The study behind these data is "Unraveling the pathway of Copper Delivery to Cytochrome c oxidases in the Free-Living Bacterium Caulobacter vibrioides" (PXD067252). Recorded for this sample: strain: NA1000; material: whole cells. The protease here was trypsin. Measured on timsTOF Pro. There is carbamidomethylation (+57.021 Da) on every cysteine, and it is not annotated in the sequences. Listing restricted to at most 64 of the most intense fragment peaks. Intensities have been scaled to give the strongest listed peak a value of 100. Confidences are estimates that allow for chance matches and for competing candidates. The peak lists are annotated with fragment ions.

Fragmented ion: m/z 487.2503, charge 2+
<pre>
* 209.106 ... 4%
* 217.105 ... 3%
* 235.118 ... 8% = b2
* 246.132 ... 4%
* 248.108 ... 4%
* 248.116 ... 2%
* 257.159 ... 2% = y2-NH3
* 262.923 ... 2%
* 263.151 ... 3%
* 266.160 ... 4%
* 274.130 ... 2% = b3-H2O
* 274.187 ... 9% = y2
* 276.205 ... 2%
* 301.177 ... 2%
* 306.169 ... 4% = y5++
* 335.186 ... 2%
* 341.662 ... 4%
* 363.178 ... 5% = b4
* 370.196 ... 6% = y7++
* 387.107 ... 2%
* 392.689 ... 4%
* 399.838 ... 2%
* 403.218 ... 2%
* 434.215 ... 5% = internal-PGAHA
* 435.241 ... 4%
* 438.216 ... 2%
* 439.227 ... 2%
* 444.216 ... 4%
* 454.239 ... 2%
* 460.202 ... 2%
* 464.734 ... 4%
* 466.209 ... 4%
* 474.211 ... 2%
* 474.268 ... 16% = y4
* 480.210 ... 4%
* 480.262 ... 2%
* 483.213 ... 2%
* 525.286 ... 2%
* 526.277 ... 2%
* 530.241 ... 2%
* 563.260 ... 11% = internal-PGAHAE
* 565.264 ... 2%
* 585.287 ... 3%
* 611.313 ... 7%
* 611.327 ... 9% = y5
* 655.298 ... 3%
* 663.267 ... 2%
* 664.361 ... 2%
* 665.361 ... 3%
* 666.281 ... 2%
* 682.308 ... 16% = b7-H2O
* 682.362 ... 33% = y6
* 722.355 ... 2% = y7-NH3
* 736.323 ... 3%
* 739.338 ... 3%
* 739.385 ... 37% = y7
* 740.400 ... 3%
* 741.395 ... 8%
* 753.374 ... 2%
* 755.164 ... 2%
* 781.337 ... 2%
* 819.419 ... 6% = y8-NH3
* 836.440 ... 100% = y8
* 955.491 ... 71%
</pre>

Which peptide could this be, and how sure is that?
HPGAHAEVR
Estimated confidence: confident